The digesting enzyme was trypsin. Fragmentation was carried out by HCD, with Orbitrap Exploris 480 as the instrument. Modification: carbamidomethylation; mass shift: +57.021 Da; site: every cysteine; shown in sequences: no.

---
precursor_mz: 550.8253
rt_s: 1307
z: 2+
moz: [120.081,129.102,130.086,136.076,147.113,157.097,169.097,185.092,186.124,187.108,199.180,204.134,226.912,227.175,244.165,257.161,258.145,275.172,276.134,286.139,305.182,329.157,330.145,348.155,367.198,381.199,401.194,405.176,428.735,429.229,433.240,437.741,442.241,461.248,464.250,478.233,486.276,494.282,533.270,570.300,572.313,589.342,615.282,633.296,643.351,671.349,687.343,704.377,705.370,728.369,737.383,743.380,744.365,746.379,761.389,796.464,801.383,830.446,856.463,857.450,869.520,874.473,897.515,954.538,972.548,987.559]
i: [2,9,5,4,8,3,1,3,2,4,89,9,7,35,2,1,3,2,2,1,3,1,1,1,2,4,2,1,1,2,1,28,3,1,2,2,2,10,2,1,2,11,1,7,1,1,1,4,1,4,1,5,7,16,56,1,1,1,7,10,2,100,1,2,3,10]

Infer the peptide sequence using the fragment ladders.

The precursor sits at m/z 550.8253 with charge 2+, so the neutral mass is 1099.636 Da.

Start at 19.018 (water plus a proton) and follow the y series from the C-terminus:
y1 147.113: +128.095 = K
y2 204.134: +57.021 = G
y3 305.182: +101.048 = T
y4 433.240: +128.058 = Q
y5 589.342: +156.102 = R
y7 761.389: +172.047 = possibly D + G (order not shown)
y8 874.473: +113.084 = L/I
y9 987.559: +113.086 = L/I
Remaining mass between the last y ion and MH+: 113.08 = L/I

We read the b series from the N-terminus, starting from a proton (1.007):
b2 227.175: +226.168 = maybe L/I + L/I
b? 796.464: +569.289 = a gap of unknown composition
b? 897.515: +101.051 = T
b? 954.538: +57.023 = G
Delta mass, final b ion to full peptide (MH+ minus water): 128.09 = K

Reading, N- to C-terminus: LLL{172.047}RQTGK (unresolved stretches are given as masses). Leu and Ile weigh the same, so both are written L.

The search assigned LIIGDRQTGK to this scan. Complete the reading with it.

GD accounts for the 172.047 gap (calc. 172.048).
Whole peptide: calculated 1099.635 Da, measured 1099.636.

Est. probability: 0.99
Labelled peaks:
y1-H2O	129.10
y1-NH3	130.09
y1	147.11
y2-H2O	186.12
y2-NH3	187.11
a2	199.18
y2	204.13
b2	227.18
internal-IGD	286.14
y3	305.18
internal-GDR	329.16
y7^2+	381.20
y8-H2O^2+	428.74
y8-NH3^2+	429.23
y4	433.24
y8^2+	437.74
internal-IGDR	442.24
y9^2+	494.28
y5-NH3	572.31
y5	589.34
y6-NH3	687.34
y7-H2O	743.38
y7-NH3	744.37
y7	761.39
b7	796.46
y8-H2O	856.46
y8-NH3	857.45
a8	869.52
y8	874.47
b8	897.52
b9	954.54
y9	987.56